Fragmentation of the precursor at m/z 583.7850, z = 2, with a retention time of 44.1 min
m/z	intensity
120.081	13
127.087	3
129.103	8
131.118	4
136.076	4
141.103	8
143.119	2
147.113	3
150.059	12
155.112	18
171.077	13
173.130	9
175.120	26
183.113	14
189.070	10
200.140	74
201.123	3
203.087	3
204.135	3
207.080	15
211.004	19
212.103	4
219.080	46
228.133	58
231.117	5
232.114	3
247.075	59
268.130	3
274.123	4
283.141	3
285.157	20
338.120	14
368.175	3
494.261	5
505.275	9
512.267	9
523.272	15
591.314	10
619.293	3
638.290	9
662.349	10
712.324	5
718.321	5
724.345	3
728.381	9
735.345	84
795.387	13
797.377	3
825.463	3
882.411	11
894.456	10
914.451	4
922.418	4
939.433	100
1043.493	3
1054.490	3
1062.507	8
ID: NIGFPNAYDR
Posterior probability: 99%
Mods: none | Formula: C52H75N15O16 | Cleavages seen: 5 of 9 | Organism: Brucella abortus | Precursor neutral mass: 1165.555 Da | Specificity: one end was not made by the enzyme
Fragment ions:
  175.120 y1
  638.290 y5
  735.345 y6
  368.175 y6++
  882.411 y7
  939.433 y8
  228.133 b2
  285.157 b3
  718.321 y6-NH3
  922.418 y8-NH3
  268.130 b3-NH3
  200.140 a2
  212.103 internal PN
  283.141 internal PNA
  120.081 immonium F
  136.076 immonium Y

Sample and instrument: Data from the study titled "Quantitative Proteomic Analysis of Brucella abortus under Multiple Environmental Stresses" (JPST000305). The specimen is from Brucella abortus. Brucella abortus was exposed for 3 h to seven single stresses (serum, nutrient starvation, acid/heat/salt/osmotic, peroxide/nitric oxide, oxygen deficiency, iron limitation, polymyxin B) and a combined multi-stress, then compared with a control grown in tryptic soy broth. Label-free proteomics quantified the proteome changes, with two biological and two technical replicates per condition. Sample details: strain: 104-M; material: cells. The peptides result from digestion with trypsin. The experiment used Q Exactive as its mass spectrometer.